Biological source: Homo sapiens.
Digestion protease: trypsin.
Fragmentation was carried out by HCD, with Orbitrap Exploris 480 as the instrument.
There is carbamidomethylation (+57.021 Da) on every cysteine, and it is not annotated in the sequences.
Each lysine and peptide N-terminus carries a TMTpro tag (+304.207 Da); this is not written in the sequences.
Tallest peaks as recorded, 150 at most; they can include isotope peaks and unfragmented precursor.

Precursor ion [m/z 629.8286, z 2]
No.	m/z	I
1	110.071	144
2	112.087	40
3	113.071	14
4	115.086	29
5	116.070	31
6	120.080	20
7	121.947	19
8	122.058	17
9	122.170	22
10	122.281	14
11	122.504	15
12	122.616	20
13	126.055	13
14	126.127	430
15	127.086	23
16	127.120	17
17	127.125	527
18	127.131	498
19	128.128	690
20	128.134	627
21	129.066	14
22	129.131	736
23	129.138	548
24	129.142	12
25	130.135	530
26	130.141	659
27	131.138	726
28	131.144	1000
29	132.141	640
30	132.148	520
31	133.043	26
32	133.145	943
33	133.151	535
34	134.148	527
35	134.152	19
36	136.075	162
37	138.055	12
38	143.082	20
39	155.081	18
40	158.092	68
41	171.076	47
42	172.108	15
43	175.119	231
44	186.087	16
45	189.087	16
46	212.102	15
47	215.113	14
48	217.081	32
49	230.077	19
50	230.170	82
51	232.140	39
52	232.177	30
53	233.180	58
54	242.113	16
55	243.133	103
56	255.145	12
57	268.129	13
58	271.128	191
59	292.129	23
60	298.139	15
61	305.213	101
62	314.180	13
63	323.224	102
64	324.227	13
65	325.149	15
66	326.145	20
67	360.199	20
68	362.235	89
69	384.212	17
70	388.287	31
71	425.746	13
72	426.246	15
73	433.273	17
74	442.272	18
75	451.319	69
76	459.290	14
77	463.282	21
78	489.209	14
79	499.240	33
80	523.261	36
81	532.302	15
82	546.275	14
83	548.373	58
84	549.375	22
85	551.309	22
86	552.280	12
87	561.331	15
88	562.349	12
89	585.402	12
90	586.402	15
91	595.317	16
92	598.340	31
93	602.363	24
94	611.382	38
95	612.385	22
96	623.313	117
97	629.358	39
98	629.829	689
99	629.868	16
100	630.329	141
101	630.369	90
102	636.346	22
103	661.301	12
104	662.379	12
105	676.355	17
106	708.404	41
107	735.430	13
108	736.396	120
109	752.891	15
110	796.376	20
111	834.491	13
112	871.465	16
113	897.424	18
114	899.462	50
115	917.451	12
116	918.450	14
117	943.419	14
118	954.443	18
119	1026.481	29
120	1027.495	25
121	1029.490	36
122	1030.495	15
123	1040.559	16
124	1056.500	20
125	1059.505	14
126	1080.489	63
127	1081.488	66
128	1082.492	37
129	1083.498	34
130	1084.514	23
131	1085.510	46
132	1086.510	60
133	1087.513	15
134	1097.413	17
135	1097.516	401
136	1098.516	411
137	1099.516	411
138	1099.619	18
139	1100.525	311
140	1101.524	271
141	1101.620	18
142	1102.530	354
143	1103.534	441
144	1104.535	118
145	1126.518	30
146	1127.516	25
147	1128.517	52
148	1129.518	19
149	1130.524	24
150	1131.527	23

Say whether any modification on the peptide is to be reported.
No.

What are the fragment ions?
ion	m/z
y1 +R	175.119
y2 +G	232.140
y3 +Q	360.199
y4 +Y	523.261
y5 +I	636.346
y6 +C	796.376
y7 +T	897.424
b1 +G	362.235
b2 +T	463.282
b3 +C	623.313
b4 +I	736.396
b5 +Y	899.462
y1-NH3	158.092
y2-NH3	215.113
a3	595.317
a4	708.404
a5	871.465
p^2+	629.829
Imm-R-NH3	112.087
Imm-C(cam)	133.043
Imm-Y	136.075
tag ion	305.213
reporter ion	126.127
reporter ion	127.120
reporter ion	127.125
reporter ion	127.131
reporter ion	128.128
reporter ion	128.134
reporter ion	129.131
reporter ion	129.138
reporter ion	129.142
reporter ion	130.135
reporter ion	130.141
reporter ion	131.138
reporter ion	131.144
reporter ion	132.141
reporter ion	132.148
reporter ion	133.145
reporter ion	133.151
reporter ion	134.148
reporter ion	134.152
p^2+ 13C	630.329

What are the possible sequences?
GTCIYQGR (99%)

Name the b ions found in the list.
b1, b2, b3, b4 and b5.

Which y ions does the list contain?
y1, y2, y3, y4, y5, y6 and y7.